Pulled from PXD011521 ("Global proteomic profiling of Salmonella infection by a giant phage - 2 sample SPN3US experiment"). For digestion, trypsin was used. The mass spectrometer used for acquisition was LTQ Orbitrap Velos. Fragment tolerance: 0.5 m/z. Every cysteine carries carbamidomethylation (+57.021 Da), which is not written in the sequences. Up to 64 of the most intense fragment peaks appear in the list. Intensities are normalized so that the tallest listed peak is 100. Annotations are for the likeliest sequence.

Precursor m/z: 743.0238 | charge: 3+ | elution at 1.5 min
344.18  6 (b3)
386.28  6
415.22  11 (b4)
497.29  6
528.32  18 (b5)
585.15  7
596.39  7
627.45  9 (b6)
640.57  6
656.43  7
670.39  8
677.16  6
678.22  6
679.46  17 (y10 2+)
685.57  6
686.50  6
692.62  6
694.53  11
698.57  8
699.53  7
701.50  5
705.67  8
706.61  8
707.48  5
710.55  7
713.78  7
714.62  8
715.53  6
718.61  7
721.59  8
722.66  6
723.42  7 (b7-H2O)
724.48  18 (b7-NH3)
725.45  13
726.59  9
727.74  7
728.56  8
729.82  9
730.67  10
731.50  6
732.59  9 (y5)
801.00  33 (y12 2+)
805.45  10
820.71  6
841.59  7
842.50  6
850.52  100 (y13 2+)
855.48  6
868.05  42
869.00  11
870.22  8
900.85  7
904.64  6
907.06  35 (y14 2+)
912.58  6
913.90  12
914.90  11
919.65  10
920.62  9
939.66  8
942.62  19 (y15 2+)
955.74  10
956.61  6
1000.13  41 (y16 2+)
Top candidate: DLDAIVNEPLHYDWEQ(deam)LR - favoured, 80%